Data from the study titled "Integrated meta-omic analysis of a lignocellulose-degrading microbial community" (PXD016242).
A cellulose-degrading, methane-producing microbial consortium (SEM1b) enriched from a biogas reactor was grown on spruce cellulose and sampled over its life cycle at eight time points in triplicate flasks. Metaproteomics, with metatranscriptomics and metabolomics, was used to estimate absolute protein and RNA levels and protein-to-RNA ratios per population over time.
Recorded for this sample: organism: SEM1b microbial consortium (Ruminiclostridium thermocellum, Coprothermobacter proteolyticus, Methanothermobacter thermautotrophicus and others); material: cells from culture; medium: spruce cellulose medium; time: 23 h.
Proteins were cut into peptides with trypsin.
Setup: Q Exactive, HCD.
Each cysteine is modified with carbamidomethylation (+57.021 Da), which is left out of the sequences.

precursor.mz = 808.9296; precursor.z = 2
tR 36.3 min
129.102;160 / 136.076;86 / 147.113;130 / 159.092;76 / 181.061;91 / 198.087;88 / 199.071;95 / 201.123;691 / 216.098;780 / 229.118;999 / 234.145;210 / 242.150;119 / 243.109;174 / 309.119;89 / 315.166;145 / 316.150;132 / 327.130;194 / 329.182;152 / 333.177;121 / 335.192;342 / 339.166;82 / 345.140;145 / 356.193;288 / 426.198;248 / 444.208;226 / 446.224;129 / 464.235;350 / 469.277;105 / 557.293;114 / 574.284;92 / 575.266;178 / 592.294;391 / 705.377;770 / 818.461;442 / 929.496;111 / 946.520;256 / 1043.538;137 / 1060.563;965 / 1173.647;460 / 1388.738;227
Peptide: VESQINQILQETSK, near certain, 99%
Precursor mass error: +1.8 ppm | Share of listed intensity explained: 93% | Bond coverage: 12 of 13 | Protein match: Extracellular solute-binding protein family 1 (Cthe_1020, A3DE73) | Organism: Acetivibrio thermocellus | Observed mass: 1615.845 Da
Fragment matches:
129.102;160 y1-H2O / 136.076;86 unknown / 147.113;130 y1 / 159.092;76 unknown / 181.061;91 unknown / 198.087;88 int. SQ-H2O / 199.071;95 unknown / 201.123;691 a2 / 216.098;780 int. SQ / 229.118;999 b2 / 234.145;210 y2 / 242.150;119 int. QI / 243.109;174 int. NQ / 309.119;89 unknown / 315.166;145 unknown / 316.150;132 b3 / 327.130;194 int. ESQ-H2O / 329.182;152 int. SQI / 333.177;121 unknown / 335.192;342 y3 / 339.166;82 unknown / 345.140;145 int. ESQ / 356.193;288 int. QIN / 426.198;248 b4-H2O / 444.208;226 b4 / 446.224;129 y4-H2O / 464.235;350 y4 / 469.277;105 int. INQI / 557.293;114 b5 / 574.284;92 y5-H2O / 575.266;178 y5-NH3 / 592.294;391 y5 / 705.377;770 y6 / 818.461;442 y7 / 929.496;111 y8-NH3 / 946.520;256 y8 / 1043.538;137 y9-NH3 / 1060.563;965 y9 / 1173.647;460 y10 / 1388.738;227 y12